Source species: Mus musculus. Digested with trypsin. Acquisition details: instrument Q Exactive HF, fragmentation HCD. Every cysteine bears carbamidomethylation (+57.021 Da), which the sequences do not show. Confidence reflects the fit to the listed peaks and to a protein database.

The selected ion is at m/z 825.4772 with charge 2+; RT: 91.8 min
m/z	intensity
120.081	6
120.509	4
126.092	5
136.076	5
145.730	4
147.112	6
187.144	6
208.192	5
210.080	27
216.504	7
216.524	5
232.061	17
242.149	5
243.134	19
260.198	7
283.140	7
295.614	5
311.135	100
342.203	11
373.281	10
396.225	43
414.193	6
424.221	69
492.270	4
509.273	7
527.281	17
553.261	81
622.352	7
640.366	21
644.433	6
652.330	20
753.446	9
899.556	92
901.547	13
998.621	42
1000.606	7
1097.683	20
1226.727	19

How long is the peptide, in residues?
Peptide length = 16 residues.

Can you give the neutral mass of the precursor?
The expression (m/z − 1.00728) × 2 evaluates to 1648.940 Da.

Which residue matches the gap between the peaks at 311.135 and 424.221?
The gap comes to 113.086. The residue that fits is leucine or isoleucine (L/I), residue mass 113.084.

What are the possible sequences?
[-17.0265]-QAQIEVVPSASALIIK, probability 0.99

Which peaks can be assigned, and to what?
b3 (311.135); y9 (899.556); b5 (553.261); b4 (424.221); a4 (396.225); y10 (998.621); b6 (652.330); y11 (1097.683); IE internal (243.134); y12 (1226.727); PSASAL internal (527.281); IEV internal (342.203); y3 (373.281); y2 (260.198); a3 (283.140); y1 (147.112); y6 (644.433); QI internal (242.149)

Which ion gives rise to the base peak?
The signal at m/z 311.135 is annotated b3: the first 3 residues (QAQ), charge 1+.

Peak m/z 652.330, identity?
m/z 652.330, ion b6, the first 6 residues (QAQIEV), charge 1+.